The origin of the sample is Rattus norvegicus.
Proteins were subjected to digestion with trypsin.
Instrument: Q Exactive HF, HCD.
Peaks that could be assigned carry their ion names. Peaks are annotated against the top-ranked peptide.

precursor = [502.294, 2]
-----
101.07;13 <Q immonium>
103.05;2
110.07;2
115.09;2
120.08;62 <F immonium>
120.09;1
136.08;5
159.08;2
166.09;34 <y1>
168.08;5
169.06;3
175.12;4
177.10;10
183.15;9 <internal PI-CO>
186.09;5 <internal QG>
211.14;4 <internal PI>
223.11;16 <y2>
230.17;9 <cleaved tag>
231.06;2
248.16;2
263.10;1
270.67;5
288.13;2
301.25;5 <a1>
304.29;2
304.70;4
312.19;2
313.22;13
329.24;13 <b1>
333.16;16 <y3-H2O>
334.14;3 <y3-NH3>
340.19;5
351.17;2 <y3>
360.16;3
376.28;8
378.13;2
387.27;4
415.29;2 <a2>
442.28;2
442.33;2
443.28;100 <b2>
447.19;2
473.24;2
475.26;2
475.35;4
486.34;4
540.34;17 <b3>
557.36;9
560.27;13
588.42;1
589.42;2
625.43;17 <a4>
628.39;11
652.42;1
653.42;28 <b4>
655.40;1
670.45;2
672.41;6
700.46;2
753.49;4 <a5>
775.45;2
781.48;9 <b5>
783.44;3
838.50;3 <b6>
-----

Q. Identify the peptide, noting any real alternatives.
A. [+229.1629]-VNPIQGF - 98%

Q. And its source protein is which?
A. Cytochrome c oxidase subunit 4 isoform 1, mitochondrial (Cox4i1, P10888), residues 150 to 156 (other genes whose proteins hold it: 1).